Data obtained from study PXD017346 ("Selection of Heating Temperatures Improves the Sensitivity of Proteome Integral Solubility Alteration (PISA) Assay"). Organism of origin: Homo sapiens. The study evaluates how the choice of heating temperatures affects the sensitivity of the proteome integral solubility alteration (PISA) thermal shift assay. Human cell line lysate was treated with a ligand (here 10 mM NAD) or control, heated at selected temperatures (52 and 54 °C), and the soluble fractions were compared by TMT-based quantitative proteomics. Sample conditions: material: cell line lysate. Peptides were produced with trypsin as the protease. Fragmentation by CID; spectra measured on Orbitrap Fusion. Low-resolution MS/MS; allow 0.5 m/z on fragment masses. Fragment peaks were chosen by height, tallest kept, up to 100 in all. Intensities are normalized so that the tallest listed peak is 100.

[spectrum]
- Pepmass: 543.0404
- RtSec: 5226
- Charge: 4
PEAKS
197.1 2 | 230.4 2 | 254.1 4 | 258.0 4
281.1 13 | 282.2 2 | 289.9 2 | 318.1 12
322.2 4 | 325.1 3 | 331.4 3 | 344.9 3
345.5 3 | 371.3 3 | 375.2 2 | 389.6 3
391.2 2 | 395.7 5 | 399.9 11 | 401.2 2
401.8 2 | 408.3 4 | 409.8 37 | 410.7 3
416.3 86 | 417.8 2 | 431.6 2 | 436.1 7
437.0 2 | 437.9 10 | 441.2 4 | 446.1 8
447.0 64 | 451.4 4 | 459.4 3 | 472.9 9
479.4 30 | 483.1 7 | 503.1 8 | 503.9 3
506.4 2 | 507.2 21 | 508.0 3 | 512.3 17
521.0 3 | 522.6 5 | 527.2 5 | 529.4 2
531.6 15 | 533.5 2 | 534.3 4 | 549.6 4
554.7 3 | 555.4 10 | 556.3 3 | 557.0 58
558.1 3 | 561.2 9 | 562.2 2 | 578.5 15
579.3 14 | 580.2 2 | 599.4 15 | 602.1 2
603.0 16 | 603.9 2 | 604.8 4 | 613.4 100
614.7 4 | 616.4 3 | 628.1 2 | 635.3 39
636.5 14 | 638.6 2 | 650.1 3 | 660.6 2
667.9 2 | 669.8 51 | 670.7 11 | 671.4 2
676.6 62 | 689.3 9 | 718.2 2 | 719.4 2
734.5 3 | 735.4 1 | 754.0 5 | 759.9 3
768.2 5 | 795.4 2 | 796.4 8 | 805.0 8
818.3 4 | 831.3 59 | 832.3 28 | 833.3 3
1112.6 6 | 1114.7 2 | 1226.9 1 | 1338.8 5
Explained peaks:
ion	m/z
y2	322.2
y3	436.1
y4	507.2
y5	578.5
y6	635.3
y6²⁺	318.1
y7	734.5
y8	831.3
y8²⁺	416.3
y9²⁺	472.9
y10²⁺	529.4
y11²⁺	603.0
y12²⁺	676.6
y14²⁺	805.0
b4	689.3
b5	818.3
b5²⁺	409.8
b7	1112.6
b7²⁺	557.0
b8²⁺	613.4
b9	1338.8
b9²⁺	669.8
b4-H2O	671.4
b3 or y5-NH3	561.2
y3+i	437.0
y4+i	508.0
y6+i	636.5
y7+i	735.4
y8+i	832.3
Best match: (tmt)-LAM(ox)QEFM(ox)ILPVGAANFR (prob. 99%)
Intensity explained: 63%
Cleavages seen: 13 of 16
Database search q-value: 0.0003
From protein: Alpha-enolase (ENO1, P06733)
Protein's organism: Homo sapiens
Order not fixed by the main ion series: L1-M3, F16-R17